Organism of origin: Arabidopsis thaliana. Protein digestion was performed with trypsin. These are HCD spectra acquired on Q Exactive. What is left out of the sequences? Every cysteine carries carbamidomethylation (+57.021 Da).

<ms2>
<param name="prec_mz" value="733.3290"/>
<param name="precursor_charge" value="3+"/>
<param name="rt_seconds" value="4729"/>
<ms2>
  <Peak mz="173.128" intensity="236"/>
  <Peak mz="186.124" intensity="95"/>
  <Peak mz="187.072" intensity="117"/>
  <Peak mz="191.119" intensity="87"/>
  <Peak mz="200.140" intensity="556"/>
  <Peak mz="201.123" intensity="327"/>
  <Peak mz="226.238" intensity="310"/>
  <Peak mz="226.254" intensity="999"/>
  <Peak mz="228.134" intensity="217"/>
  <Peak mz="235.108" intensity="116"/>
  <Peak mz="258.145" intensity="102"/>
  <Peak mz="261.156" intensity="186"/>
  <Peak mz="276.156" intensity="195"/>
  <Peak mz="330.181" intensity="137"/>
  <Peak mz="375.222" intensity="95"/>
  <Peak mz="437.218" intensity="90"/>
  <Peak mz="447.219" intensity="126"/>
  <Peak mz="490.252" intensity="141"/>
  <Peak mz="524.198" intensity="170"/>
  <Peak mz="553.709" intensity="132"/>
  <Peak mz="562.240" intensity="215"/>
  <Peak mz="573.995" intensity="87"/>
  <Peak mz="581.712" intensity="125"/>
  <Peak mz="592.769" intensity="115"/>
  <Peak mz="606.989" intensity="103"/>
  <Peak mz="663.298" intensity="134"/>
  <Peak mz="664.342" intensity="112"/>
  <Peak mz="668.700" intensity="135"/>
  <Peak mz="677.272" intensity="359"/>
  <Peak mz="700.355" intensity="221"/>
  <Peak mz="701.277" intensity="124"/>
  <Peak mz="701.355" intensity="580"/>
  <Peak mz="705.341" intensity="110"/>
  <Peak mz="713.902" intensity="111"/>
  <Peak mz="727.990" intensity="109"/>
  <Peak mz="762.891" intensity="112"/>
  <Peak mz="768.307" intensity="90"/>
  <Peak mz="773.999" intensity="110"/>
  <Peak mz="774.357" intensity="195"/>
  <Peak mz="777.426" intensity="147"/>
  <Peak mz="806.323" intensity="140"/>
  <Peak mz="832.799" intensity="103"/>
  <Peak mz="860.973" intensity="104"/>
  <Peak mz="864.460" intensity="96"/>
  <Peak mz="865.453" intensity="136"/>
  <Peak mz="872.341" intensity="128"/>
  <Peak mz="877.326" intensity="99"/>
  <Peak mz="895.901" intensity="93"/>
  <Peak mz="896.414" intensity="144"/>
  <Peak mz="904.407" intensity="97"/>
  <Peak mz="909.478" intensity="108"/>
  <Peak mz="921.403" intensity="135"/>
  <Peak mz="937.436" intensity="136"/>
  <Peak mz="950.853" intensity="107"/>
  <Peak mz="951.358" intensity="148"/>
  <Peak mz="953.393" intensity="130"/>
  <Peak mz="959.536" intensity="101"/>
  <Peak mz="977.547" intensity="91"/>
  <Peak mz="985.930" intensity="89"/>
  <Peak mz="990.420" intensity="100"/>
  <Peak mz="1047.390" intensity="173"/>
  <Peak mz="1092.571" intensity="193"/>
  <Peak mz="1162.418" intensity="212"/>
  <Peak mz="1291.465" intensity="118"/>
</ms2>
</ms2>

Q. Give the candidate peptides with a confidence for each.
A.
- NLEGHLLSLDSM(ox)S(ph)SQDVEK, 0.90
- NLEGHLLSLDSM(ox)SS(ph)QDVEK, 0.05
The peaks do not settle the modification site.

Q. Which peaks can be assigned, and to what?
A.
- 200.14: a2
- 228.13: b2
- 258.15: y2-H2O
- 276.16: y2
- 375.22: y3
- 437.22: int. LEGH
- 490.25: y4
- 553.71: y9++
- 664.34: b6
- 705.34: y6
- 774.36: y7-H3PO4
- 777.43: b7
- 864.46: b8
- 872.34: y7
- 921.40: y16++
- 953.39: b17-NH3++
- 959.54: b9-H2O
- 977.55: b9
- 985.93: y17++
- 1092.57: b10

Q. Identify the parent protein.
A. (thale cress) hypothetical protein (AT9943_LOCUS11890, A0A7G2ESJ9), residues 1337 to 1355; number of other genes with the same peptide: 5.

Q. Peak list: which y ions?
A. y2, y3, y4, y6, y7, y9, y16 and y17.

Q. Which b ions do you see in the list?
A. b2, b6, b7, b8, b9 and b10.